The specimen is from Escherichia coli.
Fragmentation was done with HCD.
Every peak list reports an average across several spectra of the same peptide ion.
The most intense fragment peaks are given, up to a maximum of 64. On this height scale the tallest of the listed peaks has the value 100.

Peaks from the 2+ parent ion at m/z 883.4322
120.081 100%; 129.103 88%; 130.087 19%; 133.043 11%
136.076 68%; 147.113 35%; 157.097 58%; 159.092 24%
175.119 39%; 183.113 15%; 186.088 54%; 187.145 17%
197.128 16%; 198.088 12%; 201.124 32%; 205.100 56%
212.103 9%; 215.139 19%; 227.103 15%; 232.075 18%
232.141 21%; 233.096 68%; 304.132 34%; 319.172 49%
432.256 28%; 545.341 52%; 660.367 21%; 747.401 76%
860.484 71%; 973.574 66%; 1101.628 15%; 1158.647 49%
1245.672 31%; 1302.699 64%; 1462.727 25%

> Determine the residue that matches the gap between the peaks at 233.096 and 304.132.
gap=71.036; residue=alanine (A); residue mass=71.037

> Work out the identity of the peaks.
175.119	y1
232.141	y2
319.172	y3
432.256	y4
545.341	y5
660.367	y6
747.401	y7
860.484	y8
973.574	y9
1101.628	y10
1158.647	y11
1245.672	y12
1302.699	y13
1462.727	y14
233.096	b2
304.132	b3
205.100	a2
183.113	LS-H2O internal
186.088	GQ internal
201.124	LS internal
232.075	AC[Carbamidomethyl] internal
133.043	imm C(cam)

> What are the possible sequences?
TMAC[Carbamidomethyl]GSGQLLSDLLSGR
Posterior probability: 0.99

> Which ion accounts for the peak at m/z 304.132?
The ion observed at m/z 304.132 is b3. It represents the first 3 residues (TMA), charge 1+.

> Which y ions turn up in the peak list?
y1, y2, y3, y4, y5, y6, y7, y8, y9, y10, y11, y12, y13 and y14.